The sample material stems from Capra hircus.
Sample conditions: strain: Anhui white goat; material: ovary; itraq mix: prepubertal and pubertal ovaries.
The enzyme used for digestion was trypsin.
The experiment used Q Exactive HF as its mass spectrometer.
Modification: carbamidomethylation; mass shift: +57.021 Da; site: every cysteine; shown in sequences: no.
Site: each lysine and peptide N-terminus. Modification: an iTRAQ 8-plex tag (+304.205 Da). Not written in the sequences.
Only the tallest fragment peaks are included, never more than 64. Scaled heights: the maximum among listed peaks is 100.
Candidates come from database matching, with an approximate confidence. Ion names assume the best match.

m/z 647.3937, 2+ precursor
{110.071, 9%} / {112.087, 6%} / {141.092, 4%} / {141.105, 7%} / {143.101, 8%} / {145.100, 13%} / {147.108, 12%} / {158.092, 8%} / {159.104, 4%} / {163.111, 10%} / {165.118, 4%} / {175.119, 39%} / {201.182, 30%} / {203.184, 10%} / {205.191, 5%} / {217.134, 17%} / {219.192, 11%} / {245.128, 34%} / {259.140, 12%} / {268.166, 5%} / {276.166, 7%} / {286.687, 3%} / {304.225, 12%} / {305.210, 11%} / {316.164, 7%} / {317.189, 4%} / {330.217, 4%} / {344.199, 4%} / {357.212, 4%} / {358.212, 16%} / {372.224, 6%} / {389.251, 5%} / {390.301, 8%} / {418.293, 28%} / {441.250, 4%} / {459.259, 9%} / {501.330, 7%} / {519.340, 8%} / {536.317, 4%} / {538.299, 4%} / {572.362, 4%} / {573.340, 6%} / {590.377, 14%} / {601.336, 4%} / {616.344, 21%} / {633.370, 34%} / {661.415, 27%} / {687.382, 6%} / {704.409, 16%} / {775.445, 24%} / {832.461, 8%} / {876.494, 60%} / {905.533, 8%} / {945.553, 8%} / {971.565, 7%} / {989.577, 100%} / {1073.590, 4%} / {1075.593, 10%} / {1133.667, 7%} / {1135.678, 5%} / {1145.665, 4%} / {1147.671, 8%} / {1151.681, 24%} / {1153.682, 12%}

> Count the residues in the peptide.
Residue count: 9.

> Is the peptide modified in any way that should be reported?
No reportable modification.

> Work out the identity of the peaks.
- 175.119: y1
- 276.166: y2
- 389.251: y3
- 536.317: y4
- 633.370: y5
- 317.189: y5²⁺
- 704.409: y6
- 775.445: y7
- 876.494: y8
- 418.293: b1
- 519.340: b2
- 590.377: b3
- 661.415: b4
- 905.533: b6
- 158.092: y1-NH3
- 259.140: y2-NH3
- 372.224: y3-NH3
- 616.344: y5-NH3
- 687.382: y6-NH3
- 344.199: y6-NH3²⁺
- 501.330: b2-H2O
- 572.362: b3-H2O
- 390.301: a1
- 217.134: int PF-CO
- 245.128: int PF
- 316.164: int APF
- 358.212: int PFI
- 459.259: int PFIT
- 112.087: Imm-R-NH3
- 305.210: intact tag

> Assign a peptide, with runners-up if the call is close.
#1 LTAAPFITR - 0.99

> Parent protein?
Prostacyclin synthase (A0A8C2SJ01), residues 464 to 472 (shared; other genes: 6).

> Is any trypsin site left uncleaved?
None.

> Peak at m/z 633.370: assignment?
m/z 633.370 is y5: the last 5 residues (PFITR), charge 1+.